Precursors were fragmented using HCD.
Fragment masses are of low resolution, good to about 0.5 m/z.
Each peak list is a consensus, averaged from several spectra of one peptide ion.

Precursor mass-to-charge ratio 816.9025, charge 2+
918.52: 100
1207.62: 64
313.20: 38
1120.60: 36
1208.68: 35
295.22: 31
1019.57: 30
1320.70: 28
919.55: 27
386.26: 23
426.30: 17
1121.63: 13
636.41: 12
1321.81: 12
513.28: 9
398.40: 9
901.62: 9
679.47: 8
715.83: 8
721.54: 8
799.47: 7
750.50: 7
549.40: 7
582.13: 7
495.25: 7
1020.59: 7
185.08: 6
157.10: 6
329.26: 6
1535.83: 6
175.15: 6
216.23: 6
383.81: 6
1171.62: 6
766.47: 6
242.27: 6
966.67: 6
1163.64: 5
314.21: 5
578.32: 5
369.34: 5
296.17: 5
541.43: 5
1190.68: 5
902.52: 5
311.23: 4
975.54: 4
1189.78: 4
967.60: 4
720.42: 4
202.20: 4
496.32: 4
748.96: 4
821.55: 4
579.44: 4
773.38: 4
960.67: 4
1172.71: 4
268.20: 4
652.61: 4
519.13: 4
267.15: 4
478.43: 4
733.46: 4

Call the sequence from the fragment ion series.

Precursor m/z 816.9025, charge 2+, neutral mass 1631.790 Da.

y series (read from the C-terminus; start 19.018, water plus a proton):
y1 175.15: +156.13 = R
y3 386.26: +211.11 = a gap that fits N + P (order open)
y4 549.40: +163.14 = Y
y5 636.41: +87.01 = S
y6 750.50: +114.09 = N
y7 821.55: +71.05 = A
y8 918.52: +96.97 = P
y9 1019.57: +101.05 = T
y10 1120.60: +101.03 = T
y11 1207.62: +87.02 = S
y12 1320.70: +113.08 = L/I
y14 1535.83: +215.13 = a gap that fits K/Q + S, or N + T (order open)
Taking the last y ion from MH+ leaves 96.97 = P

b ladder, starting at 1.007 for a proton, read from the N-terminus:
b2 185.08: +184.07 = a gap that fits A + L/I, or P + S (order open)
b3 313.20: +128.12 = K/Q
b4 426.30: +113.10 = L/I
b5 513.28: +86.98 = S

Between the cleavages of b 185.08 and y 1535.83, by the precursor mass: 87.10 = S

The steps fix PS(K/Q)LSTTPANSY(211.11 Da)R, where a mass stands for residues that they leave open. Read L as L or I.

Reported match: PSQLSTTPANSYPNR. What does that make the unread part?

211.11 Da is PN, whose residues add up to 211.096.
Total: 1631.790 Da calculated, 1631.790 Da from the precursor.

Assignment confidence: confident, 99%
Labelled peaks: 175.15 = y1+, 185.08 = b2+, 295.22 = b3-H2O+, 313.20 = b3+, 369.34 = y3-NH3+, 386.26 = y3+, 398.40 = a4+, 426.30 = b4+, 495.25 = b5-H2O+, 513.28 = b5+, 549.40 = y4+, 636.41 = y5+, 715.83 = y13-H2O++, 733.46 = y6-NH3+, 750.50 = y6+, 821.55 = y7+, 901.62 = y8-NH3+, 902.52 = y8-NH3+ isotope, 918.52 = y8+, 919.55 = y8+ isotope, 1019.57 = y9+, 1020.59 = y9+ isotope, 1120.60 = y10+, 1121.63 = y10+ isotope, 1190.68 = y11-NH3+, 1207.62 = y11+, 1208.68 = y11+ isotope, 1320.70 = y12+, 1321.81 = y12+ isotope, 1535.83 = y14+